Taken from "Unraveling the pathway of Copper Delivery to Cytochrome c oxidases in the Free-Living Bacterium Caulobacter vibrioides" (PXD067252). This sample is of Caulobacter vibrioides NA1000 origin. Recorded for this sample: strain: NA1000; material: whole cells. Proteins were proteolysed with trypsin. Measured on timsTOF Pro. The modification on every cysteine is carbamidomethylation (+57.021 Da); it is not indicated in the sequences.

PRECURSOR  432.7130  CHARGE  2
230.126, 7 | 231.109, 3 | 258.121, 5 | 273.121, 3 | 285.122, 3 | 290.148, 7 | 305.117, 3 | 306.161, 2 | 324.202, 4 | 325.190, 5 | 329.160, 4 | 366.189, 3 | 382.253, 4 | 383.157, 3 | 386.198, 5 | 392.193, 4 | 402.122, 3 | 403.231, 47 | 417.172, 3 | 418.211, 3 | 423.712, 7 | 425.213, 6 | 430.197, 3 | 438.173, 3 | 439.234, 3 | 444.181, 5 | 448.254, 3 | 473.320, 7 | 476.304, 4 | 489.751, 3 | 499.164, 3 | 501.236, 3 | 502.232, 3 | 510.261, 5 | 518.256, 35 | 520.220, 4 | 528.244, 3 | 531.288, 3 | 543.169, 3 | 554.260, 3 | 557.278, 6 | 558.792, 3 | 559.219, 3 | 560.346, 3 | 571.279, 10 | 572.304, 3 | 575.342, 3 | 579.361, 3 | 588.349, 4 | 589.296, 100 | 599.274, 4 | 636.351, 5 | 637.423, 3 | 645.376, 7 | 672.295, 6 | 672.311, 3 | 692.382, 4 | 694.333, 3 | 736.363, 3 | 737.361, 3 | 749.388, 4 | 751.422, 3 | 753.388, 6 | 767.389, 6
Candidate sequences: {"QFADLDR": "99%"}
Modifications: none
Theoretical neutral mass: 863.4137 Da
Backbone bonds with an ion: 5 of 6
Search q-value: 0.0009
Measured neutral mass: 863.411 Da
Fragment assignments: 258.121 (b2-H2O) | 273.121 (y2-NH3) | 290.148 (y2) | 329.160 (b3-H2O) | 403.231 (y3) | 423.712 (precursor-H2O^2) | 501.236 (y4-NH3) | 518.256 (y4) | 557.278 (b5-H2O) | 571.279 (y5-H2O) | 589.296 (y5) | 672.295 (b6-H2O) | 736.363 (y6)